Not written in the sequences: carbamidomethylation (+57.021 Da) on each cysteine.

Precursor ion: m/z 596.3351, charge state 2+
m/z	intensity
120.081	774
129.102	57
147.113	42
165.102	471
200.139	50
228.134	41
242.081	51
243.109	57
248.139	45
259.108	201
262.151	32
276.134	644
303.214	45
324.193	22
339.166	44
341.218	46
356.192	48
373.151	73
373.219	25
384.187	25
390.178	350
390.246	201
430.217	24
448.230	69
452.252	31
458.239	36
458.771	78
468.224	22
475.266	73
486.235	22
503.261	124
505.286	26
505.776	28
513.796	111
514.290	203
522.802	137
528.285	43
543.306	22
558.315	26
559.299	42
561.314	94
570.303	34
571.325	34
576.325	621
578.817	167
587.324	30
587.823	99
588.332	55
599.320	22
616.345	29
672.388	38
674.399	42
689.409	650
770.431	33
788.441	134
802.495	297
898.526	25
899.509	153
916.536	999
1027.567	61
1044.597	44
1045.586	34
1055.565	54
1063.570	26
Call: FQNLLWSRK
ID confidence: 99%
Modified residues: none; Elemental formula: C56H86N16O13; Calculated monoisotopic mass: 1190.6560 Da; Precursor neutral mass: 1190.656 Da; Order taken from the database: none
Annotation:
imm. F	120.081
y_1-18	129.102
y_1	147.113
internal-NL-28	200.139
internal-NL	228.134
internal-QN	243.109
a_2	248.139
b_2-17	259.108
b_2	276.134
y_2	303.214
internal-NLL	341.218
internal-QNL	356.192
b_3-17	373.151
y_3-17	373.219
b_3	390.178
y_3	390.246
internal-WSR	430.217
y_7^2	458.771
a_4	475.266
b_4-17	486.235
b_4	503.261
y_8-18^2	513.796
y_8-17^2	514.290
y_8^2	522.802
internal-LWSR	543.306
y_4-18	558.315
y_4-17	559.299
y_4	576.325
parent-17^2	587.823
b_5-17	599.320
b_5	616.345
y_5-17	672.388
y_5	689.409
y_6	802.495
y_7-18	898.526
y_7-17	899.509
y_7	916.536
y_8	1044.597

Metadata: Sample details: run type: standard. Note that fragmentation was by HCD. Material: synthetic peptides.